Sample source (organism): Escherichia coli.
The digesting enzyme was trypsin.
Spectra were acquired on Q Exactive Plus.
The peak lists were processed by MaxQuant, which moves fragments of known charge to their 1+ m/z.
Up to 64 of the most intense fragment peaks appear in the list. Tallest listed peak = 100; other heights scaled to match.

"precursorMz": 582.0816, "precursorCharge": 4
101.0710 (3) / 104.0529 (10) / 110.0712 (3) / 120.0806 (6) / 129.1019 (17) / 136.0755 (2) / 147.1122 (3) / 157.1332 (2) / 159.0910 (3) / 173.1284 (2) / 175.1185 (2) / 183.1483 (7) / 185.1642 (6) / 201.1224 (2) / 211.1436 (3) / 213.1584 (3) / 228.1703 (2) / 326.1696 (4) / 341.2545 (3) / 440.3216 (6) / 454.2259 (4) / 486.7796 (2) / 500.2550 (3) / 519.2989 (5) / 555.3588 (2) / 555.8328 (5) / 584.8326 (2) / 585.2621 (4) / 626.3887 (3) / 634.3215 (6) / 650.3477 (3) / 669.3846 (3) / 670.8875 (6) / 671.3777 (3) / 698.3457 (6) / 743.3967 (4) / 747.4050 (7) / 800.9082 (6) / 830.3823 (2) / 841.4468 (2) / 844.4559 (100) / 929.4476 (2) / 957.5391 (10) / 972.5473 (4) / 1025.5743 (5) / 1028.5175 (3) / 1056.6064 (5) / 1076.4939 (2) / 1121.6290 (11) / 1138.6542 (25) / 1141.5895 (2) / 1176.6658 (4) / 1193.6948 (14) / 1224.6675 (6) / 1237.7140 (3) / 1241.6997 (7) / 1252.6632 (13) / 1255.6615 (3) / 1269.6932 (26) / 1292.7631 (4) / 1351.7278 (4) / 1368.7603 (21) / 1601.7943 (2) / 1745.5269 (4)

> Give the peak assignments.
147.1122 y1
519.2989 y4
634.3215 y5
747.4050 y6
844.4559 y7
957.5391 y8
1056.6064 y9
228.1703 b2
341.2545 b3
440.3216 b4
669.3846 b6
1025.5743 b10
1138.6542 b11
1269.6932 b12
1368.7603 b13
129.1019 y1-H2O
211.1436 b2-NH3
1121.6290 b11-NH3
1252.6632 b12-NH3
1351.7278 b13-NH3
1241.6997 a12
185.1642 internal VL-CO
213.1584 internal VL
326.1696 internal PLD
454.2259 internal PLDQ
101.0710 imm(Q)
104.0529 imm(M)

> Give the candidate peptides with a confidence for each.
#1 KVLVNDKGGNLMVLPLDQMLK: 0.99

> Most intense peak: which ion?
The ion y7 gives the peak at m/z 844.4559; it corresponds to the last 7 residues (PLDQMLK), charge 1+.

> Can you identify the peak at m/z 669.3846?
The signal at m/z 669.3846 is annotated b6: the first 6 residues (KVLVND), charge 1+.

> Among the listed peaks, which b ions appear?
b2, b3, b4, b6, b10, b11, b12 and b13.

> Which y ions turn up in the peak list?
y1, y4, y5, y6, y7, y8 and y9.